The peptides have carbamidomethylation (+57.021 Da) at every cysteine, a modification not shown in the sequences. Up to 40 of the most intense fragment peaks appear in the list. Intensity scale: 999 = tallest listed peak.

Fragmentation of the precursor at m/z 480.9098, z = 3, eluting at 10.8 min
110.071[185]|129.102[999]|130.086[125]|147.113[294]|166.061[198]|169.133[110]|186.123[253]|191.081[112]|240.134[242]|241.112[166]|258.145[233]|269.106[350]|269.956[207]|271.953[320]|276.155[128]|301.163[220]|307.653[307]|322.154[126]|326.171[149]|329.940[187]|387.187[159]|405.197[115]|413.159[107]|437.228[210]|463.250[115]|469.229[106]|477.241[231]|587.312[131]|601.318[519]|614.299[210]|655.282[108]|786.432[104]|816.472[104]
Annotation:
y1 +K: 147.113
y2 +E: 276.155
y3 +E: 405.197
y5 +PV: 601.318
y5(2+): 301.163
y7 +GK: 786.432
y12(3+): 437.228
b2 +MH: 269.106
b4 +GS: 413.159
b6 +IE: 655.282
b9(2+) +GKP: 469.229
y1-H2O: 129.102
y1-NH3: 130.086
y2-H2O: 258.145
y3-H2O: 387.187
a2: 241.112
int GK: 186.123
int PVE: 326.171
immonium H: 110.071
Assignment: MHGSIEGKPVEEK
Est. probability: 0.99
Mods: none
Chemical formula: C61H101N17O21S
Calculated monoisotopic mass: 1439.7079 Da
Measured neutral mass: 1439.708 Da

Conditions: Conditions of this sample: material: biological traces on historical clothing; extract: SDS-PAGE single band, trypsin digest. The peptides result from digestion with trypsin. Analysis was carried out on Orbitrap Astral.